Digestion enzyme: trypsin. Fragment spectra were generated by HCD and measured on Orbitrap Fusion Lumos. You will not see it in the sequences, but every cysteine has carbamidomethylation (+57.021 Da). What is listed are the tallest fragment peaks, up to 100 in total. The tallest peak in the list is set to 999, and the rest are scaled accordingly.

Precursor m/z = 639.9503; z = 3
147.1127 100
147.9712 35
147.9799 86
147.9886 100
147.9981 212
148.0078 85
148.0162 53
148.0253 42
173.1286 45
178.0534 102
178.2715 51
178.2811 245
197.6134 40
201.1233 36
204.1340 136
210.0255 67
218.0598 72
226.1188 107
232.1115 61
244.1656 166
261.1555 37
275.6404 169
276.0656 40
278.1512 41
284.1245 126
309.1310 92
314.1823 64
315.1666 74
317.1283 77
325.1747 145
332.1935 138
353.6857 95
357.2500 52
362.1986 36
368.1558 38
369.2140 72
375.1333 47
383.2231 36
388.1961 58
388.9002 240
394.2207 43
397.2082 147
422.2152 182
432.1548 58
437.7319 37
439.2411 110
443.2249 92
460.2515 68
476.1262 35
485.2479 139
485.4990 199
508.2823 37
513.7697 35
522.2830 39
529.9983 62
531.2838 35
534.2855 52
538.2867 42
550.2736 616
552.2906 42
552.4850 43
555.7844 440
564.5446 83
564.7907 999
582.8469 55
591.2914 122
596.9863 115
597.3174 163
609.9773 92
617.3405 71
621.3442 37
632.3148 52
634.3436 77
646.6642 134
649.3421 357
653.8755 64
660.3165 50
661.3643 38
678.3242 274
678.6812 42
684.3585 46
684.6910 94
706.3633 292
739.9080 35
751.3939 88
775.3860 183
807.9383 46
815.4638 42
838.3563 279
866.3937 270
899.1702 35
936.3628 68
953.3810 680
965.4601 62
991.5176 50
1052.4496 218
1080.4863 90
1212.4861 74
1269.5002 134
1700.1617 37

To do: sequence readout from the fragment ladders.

The neutral mass is 1916.829 Da for the 3+ precursor at m/z 639.9503.

The y-ion series, read from the C-terminus, with a start of 19.018 (water plus a proton):
y1 147.1127: +128.0949 = K
y2 204.1340: +57.0213 = G
y3 332.1935: +128.0595 = Q
y4 460.2515: +128.0580 = Q
y5 591.2914: +131.0399 = M
y6 678.3242: +87.0328 = S
y7 838.3563: +160.0321 = C(+57.02)
y8 953.3810: +115.0247 = D
y9 1052.4496: +99.0686 = V
y10 1212.4861: +160.0365 = C(+57.02)
y11 1269.5002: +57.0141 = G
Taking the last y ion from MH+ leaves 648.34 = a gap of unknown composition

b ladder, read from the N-terminal end, beginning with a proton (1.007):
b? 309.1310: +308.1237 = a gap of unknown composition
b? 422.2152: +113.0842 = L/I
b? 550.2736: +128.0584 = Q
b? 649.3421: +99.0685 = V
b? 706.3633: +57.0212 = G
b? 866.3937: +160.0304 = C(+57.02)
b? 965.4601: +99.0664 = V
b? 1080.4863: +115.0262 = D

Together the steps give [gap 308.1237]LQVGCVDCSMQQGK, with each open stretch written as its mass. Any L could be I.

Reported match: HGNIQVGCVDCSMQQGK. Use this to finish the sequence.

308.1237: HGN, 308.123 by calculation
Whole peptide: calculated 1916.829 Da, measured 1916.829.

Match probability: 99%
Identified fragments: 147.11 is y1 +K, 204.13 is y2 +G, 332.19 is y3 +Q, 460.25 is y4 +Q, 591.29 is y5 +M, 678.32 is y6 +S, 838.36 is y7 +C, 953.38 is y8 +D, 1052.45 is y9 +V, 1212.49 is y10 +C, 1269.50 is y11 +G, 309.13 is b3 +HGN, 422.22 is b4 +I, 550.27 is b5 +Q, 275.64 is b5++, 649.34 is b6 +V, 325.17 is b6++, 706.36 is b7 +G, 353.69 is b7++, 866.39 is b8 +C, 965.46 is b9 +V, 1080.49 is b10 +D, 314.18 is y3-H2O, 315.17 is y3-NH3, 443.22 is y4-NH3, 660.32 is y6-H2O, 936.36 is y8-NH3, 632.31 is b6-NH3, 394.22 is a4, 621.34 is a6, 218.06 is internal GC, 276.07 is internal DC, 317.13 is internal VGC, 375.13 is internal CVD, 432.15 is internal GCVD